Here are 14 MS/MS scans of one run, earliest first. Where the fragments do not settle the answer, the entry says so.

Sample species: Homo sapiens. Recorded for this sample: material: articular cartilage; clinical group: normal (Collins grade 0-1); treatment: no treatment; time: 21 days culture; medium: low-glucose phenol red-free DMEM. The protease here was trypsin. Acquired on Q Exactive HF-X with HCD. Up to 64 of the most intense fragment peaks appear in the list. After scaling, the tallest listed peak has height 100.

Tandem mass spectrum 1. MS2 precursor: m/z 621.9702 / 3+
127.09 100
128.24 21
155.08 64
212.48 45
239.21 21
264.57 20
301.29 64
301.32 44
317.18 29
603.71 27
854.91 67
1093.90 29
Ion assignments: y14^2 = 854.91, b2 = 155.08, a2 = 127.09
Interpretation: GPMYDDPTLPEGWTRK selected as M+1
Confidence in the match: 30%
Next best: anything else [70%]
Observed mass: 1862.889 Da (M+1 peak)

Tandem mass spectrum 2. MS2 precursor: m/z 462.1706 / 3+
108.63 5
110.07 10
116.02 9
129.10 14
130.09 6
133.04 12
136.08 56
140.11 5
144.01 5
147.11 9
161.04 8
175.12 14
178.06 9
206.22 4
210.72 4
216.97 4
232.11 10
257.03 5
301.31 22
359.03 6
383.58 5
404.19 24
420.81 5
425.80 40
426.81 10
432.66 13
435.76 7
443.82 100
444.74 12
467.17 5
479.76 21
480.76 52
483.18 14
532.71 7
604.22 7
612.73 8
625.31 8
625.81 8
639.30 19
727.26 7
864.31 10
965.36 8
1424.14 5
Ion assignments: y1 = 147.11, y5 = 727.26, y6 = 864.31, y6^2 = 432.66, y7 = 965.36, y7^2 = 483.18, y8^2 = 532.71, y9^2 = 612.73, y1-H2O = 129.10, y1-NH3 = 130.09, y9-NH3^2 = 604.22, a1 = 133.04, Imm-H = 110.07, Imm-Y = 136.08
Interpretation: C(+57.02)C(+57.02)VTHD(-18.01)C(+57.02)C(+57.02)YK
Confidence in the match: 85%
Next best: anything else [15%]
Mods: carbamidomethylation on C1, carbamidomethylation on C2, dehydration on D6, carbamidomethylation on C7 and carbamidomethylation on C8
Explained intensity: 30%
Observed mass: 1383.490 Da

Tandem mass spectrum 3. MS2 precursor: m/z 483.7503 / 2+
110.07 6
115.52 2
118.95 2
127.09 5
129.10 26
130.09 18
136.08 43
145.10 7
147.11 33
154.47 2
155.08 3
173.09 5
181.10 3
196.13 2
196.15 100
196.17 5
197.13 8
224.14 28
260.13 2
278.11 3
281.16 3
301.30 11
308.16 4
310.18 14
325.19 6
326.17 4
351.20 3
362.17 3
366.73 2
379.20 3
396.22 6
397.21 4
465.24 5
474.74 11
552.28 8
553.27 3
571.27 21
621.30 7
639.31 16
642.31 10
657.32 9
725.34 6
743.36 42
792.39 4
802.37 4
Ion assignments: none
Interpretation: unidentified
Observed mass: 965.486 Da

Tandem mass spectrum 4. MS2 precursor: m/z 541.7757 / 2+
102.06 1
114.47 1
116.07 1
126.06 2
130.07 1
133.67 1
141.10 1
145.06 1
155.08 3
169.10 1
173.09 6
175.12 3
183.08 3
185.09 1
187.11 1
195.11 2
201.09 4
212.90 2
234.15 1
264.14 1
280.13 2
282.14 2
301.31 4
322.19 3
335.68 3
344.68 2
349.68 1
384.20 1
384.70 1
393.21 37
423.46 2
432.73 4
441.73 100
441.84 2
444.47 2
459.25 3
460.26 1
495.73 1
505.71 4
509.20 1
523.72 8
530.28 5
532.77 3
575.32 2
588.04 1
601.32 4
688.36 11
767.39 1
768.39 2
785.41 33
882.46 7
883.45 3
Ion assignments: y1 = 175.12, y2 = 322.19, y3 = 459.25, y4 = 530.28, y5 = 601.32, y6 = 688.36, y6^2 = 344.68, y7 = 785.41, y7^2 = 393.21, y8 = 882.46, y8^2 = 441.73, b2 = 201.09, y6-H2O^2 = 335.68, y7-H2O = 767.39, y7-NH3 = 768.39, y7-H2O^2 = 384.20, y8-H2O^2 = 432.73, b2-H2O = 183.08, b3-H2O = 280.13, a1 = 102.06, a2 = 173.09, parent-H2O^2 = 532.77, internal AP-CO = 141.10, internal AP = 169.10, internal PS = 185.09, internal PP = 195.11, internal PPS-H2O = 264.14, internal PPS = 282.14
Interpretation: EAPPSAAHFR
Confidence in the match: 99%
Mods: none
Explained intensity: 83%
Observed mass: 1081.537 Da

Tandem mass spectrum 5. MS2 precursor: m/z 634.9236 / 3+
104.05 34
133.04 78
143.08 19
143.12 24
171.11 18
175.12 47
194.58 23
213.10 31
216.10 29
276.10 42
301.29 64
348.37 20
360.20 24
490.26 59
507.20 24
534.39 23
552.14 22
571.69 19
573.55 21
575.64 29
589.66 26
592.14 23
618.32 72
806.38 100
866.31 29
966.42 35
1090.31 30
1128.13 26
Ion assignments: y1 = 175.12, y4 = 490.26, y5 = 618.32, y7 = 806.38, y8 = 966.42, b2 = 216.10, b7 = 866.31, Imm-M = 104.05, Imm-C(cam) = 133.04
Interpretation: NTVM(+15.99)EC(+57.02)DAC(+57.02)GMQQ(+0.98)SVR
Confidence in the match: 80%
Next best: anything else [20%]
Observed mass: 1901.749 Da

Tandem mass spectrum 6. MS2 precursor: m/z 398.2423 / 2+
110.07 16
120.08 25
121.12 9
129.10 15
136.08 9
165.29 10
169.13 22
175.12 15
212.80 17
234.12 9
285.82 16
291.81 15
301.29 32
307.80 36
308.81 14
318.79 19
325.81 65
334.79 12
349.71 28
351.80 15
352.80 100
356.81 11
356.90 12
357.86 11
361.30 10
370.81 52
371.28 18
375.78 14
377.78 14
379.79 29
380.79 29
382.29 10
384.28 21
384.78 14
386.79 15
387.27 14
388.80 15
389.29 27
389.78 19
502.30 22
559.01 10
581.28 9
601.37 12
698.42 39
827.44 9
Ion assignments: y1 = 175.12, y3 = 387.27, y4 = 502.30, y5 = 601.37, y6 = 698.42, y6^2 = 349.71
Interpretation: PPVDVLR
Confidence in the match: 90%
Mods: none
Explained intensity: 14%
Observed mass: 794.470 Da

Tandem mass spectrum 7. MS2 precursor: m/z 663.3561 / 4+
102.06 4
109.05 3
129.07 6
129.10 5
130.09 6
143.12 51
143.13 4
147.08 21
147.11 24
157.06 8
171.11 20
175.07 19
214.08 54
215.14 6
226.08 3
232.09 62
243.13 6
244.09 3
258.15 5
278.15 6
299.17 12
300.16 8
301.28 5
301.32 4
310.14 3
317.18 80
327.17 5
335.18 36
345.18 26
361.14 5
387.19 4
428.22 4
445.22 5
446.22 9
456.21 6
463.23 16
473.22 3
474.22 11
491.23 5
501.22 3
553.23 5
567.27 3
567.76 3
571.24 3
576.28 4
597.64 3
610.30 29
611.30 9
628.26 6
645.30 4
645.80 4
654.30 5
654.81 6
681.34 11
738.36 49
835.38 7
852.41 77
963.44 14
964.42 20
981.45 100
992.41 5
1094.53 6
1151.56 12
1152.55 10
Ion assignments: y1 = 147.11, y2 = 278.15, y3 = 335.18, y4 = 463.23, y5 = 610.30, y6 = 681.34, y7 = 738.36, y8 = 852.41, y9 = 981.45, y9^2 = 491.23, y10 = 1094.53, y11 = 1151.56, y11^2 = 576.28, y1-H2O = 129.10, y1-NH3 = 130.09, y4-H2O = 445.22, y8-NH3 = 835.38, y9-H2O = 963.44, y9-NH3 = 964.42, y11-H2O^2 = 567.27, y11-NH3^2 = 567.76, y13-H2O^2 = 654.30, y13-NH3^2 = 654.81, internal GA = 129.07, internal LG-CO = 143.12, internal SS-CO = 147.08, internal SS-H2O = 157.06, internal LG = 171.11, internal SS = 175.07, internal SSG-H2O = 214.08, internal IE-CO = 215.14, internal EN-H2O = 226.08, internal SSG = 232.09, internal IE = 243.13, internal EN = 244.09, internal SGI = 258.15, internal ELG = 300.16, internal SSGI = 345.18, internal SGIE = 387.19, Imm-E = 102.06
Interpretation: MIVIELGTNP(+15.99)LKSSGIENGAFQGMK
Confidence in the match: 65%
Next best: M(+15.99)IVIELGTNPLKSSGIENGAFQGMK [25%]
Same sequence; the site is what is uncertain.
Observed mass: 2649.395 Da

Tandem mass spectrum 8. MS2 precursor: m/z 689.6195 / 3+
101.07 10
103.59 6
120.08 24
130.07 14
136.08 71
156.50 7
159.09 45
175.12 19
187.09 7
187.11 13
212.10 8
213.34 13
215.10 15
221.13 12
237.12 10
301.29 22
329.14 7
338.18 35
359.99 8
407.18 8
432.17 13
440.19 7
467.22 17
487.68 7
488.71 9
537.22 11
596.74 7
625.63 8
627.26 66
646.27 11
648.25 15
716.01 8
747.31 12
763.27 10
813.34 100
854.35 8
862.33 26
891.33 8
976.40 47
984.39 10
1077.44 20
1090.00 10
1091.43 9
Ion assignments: y1 = 175.12, y2 = 338.18, y3 = 467.22, y4 = 627.26, y5 = 813.34, y5^2 = 407.18, y6 = 976.40, y6^2 = 488.71, y7 = 1077.44, y14^2 = 984.39, b2 = 215.10, b5 = 646.27, b6 = 747.31, b7 = 862.33, b9 = 1091.43, b9-H2O^2 = 537.22, a2 = 187.11, internal DC(+57.02)R = 432.17, Imm-Q = 101.07, Imm-Y = 136.08, Imm-W = 159.09
Interpretation: VDC(+57.02)RN(+0.98)TDQTYWC(+57.02)EYR
Confidence in the match: 98%
Mods: carbamidomethylation on C3, deamidation on N5 and carbamidomethylation on C12
Explained intensity: 71%
Observed mass: 2065.837 Da

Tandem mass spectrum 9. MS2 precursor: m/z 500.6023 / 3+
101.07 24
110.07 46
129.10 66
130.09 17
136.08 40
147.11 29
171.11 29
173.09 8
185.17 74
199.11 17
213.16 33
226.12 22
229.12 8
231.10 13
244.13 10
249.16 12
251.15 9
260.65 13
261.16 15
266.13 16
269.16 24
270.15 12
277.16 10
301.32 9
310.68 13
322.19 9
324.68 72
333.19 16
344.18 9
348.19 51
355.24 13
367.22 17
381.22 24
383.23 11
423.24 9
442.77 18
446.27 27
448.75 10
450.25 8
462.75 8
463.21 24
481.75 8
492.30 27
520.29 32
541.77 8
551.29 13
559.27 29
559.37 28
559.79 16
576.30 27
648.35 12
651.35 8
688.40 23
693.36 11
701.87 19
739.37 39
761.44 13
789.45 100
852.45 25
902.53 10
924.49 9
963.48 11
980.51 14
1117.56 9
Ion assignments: y1 = 147.11, y2 = 261.16, y3 = 348.19, y4 = 463.21, y5 = 576.30, y6 = 739.37, y7 = 852.45, y8 = 980.51, y9 = 1117.56, y11^2 = 651.35, y12^2 = 701.87, b2 = 199.11, b3 = 270.15, b4 = 383.23, b5 = 520.29, b5^2 = 260.65, b6 = 648.35, b6^2 = 324.68, b7 = 761.44, b7^2 = 381.22, b8 = 924.49, b8^2 = 462.75, y1-H2O = 129.10, y1-NH3 = 130.09, y2-NH3 = 244.13, y5-NH3 = 559.27, y8-NH3 = 963.48, y8-H2O^2 = 481.75, y12-NH3^2 = 693.36, a2 = 171.11, a4 = 355.24, a5 = 492.30, internal TA = 173.09, internal LD = 229.12, internal LY-CO = 249.16, internal IH = 251.15, internal HQ = 266.13, internal LY = 277.16, internal AIH = 322.19, internal TAIH = 423.24, internal AIHQ = 450.25, Imm-Q = 101.07, Imm-H = 110.07, Imm-Y = 136.08
Interpretation: PTAIHQLYLDSNK
Confidence in the match: 99%
Mods: none
Explained intensity: 65%
Observed mass: 1498.785 Da

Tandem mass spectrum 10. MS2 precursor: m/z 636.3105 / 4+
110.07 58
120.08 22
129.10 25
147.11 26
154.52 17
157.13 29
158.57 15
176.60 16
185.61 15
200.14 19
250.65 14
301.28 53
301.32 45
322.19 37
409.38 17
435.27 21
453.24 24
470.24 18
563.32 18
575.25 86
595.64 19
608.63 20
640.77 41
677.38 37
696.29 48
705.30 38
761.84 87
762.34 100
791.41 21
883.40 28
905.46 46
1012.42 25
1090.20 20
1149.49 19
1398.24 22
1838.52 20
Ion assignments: y1 = 147.11, y7 = 883.40, y8 = 1012.42, y9 = 1149.49, y9^2 = 575.25, y10^2 = 640.77, y11^2 = 705.30, y12^2 = 761.84, b3 = 322.19, b4 = 435.27, b5 = 563.32, b6 = 677.38, b7 = 791.41, b8 = 905.46, b8^2 = 453.24, y1-H2O = 129.10, y11-H2O^2 = 696.29, a2 = 157.13, internal LQNN = 470.24, Imm-H = 110.07, Imm-F = 120.08, y12^2 13C = 762.34
Interpretation: ALHLQNNNILEMHEDTFC(+57.02)NVK selected as M+2
Confidence in the match: 99%
Mods: carbamidomethylation on C18
Explained intensity: 73%
Observed mass: 2541.213 Da (M+2 peak)

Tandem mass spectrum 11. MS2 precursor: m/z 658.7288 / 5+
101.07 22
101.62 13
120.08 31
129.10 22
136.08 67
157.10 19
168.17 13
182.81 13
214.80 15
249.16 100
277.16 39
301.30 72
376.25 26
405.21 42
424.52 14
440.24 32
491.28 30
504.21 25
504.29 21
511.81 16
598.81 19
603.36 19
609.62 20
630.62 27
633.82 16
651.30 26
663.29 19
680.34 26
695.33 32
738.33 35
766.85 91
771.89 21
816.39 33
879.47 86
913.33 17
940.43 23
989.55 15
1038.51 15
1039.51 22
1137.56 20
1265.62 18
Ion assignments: y3 = 376.25, y4 = 491.28, y8 = 879.47, y8^2 = 440.24, y9 = 1039.51, y11^2 = 651.30, y13^2 = 738.33, y14^2 = 766.85, y15^2 = 816.39, b2 = 277.16, b3 = 405.21, b4 = 504.29, b5 = 603.36, b11^2 = 680.34, y1-H2O = 129.10, b13-NH3^2 = 771.89, a2 = 249.16, internal VG = 157.10, Imm-Q = 101.07, Imm-F = 120.08, Imm-Y = 136.08
Interpretation: YIQVVYLHN(+0.98)NNISVVGSSDFC(+57.02)PPGHN(+0.98)TKK
Confidence in the match: 35%
Next best: YIQVVYLHNNN(+0.98)ISVVGSSDFC(+57.02)PPGHN(+0.98)TKK [30%]; YIQVVYLHNN(+0.98)NISVVGSSDFC(+57.02)PPGHN(+0.98)TKK [25%]; anything else [10%]
Same sequence; the site is what is uncertain.
Observed mass: 3288.608 Da

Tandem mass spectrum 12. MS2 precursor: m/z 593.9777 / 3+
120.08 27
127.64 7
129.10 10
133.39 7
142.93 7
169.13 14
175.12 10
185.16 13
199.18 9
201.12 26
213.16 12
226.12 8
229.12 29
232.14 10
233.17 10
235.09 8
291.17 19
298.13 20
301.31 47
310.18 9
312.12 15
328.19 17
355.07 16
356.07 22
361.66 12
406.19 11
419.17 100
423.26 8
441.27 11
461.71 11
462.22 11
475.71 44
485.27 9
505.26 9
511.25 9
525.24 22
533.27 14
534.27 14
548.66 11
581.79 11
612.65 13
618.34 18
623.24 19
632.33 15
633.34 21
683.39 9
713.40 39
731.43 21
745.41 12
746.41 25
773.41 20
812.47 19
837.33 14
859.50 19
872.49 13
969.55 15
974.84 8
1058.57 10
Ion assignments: y3 = 291.17, y4 = 406.19, y5 = 505.26, y6 = 618.34, y7 = 731.43, b5 = 623.24, b5^2 = 312.12, b6^2 = 361.66, b7 = 837.33, b7^2 = 419.17, b8^2 = 475.71, b9^2 = 525.24, b10^2 = 581.79, y1-H2O = 129.10, internal VDL = 328.19, internal DLVL = 441.27
Interpretation: C(+39.99)REGHVDLVLLVDGSK
Confidence in the match: 70%
Next best: anything else [30%]
Observed mass: 1778.911 Da

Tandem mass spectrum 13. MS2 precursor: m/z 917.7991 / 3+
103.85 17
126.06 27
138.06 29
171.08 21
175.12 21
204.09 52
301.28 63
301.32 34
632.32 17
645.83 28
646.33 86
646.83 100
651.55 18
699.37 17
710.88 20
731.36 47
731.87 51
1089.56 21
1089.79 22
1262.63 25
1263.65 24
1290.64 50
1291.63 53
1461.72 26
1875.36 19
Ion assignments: y1 = 175.12, y11 = 1291.63, y11^2 = 646.33, y13 = 1461.72, y13^2 = 731.36, b2 = 171.08, b14 = 1290.64, b14^2 = 645.83, y11^2 13C = 646.83, y13^2 13C = 731.87
Interpretation: GP(+15.99)P(+15.99)GRP(+15.99)GLPGADGLP(+15.99)GPP(+15.99)GTM(+15.99)LMLPFR
Confidence in the match: 20%
Next best: GP(+15.99)P(+15.99)GRP(+15.99)GLPGADGLP(+15.99)GP(+15.99)P(+15.99)GTMLMLPFR [5%]; GP(+15.99)P(+15.99)GRP(+15.99)GLPGADGLP(+15.99)GPPGTM(+15.99)LM(+15.99)LPFR [5%]; anything else [70%]
Same sequence; the site is what is uncertain.
Observed mass: 2750.375 Da

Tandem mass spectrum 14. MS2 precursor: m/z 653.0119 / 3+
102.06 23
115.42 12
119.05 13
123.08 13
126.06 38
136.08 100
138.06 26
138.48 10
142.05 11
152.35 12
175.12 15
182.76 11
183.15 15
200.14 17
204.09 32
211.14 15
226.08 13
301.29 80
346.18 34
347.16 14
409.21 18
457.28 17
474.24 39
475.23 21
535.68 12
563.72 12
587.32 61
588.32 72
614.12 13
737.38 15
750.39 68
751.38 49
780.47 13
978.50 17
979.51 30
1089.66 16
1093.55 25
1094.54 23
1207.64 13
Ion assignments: y1 = 175.12, y3 = 346.18, y4 = 474.24, y5 = 587.32, y6 = 750.39, y8 = 978.50, b2 = 211.14, b7 = 737.38, b9 = 979.51, b10 = 1094.54, b11 = 1207.64, a2 = 183.15, Imm-E = 102.06, Imm-Y = 136.08
Interpretation: IPPVNTN(+0.98)LEN(+0.98)LYLQGNR
Confidence in the match: 45%
Next best: IPPVN(+0.98)TNLEN(+0.98)LYLQGNR [20%]; IPPVNTN(+0.98)LENLYLQ(+0.98)GNR [10%]; IPPVN(+0.98)TNLENLYLQ(+0.98)GNR [5%]; anything else [20%]
Same sequence; the site is what is uncertain.
Observed mass: 1956.014 Da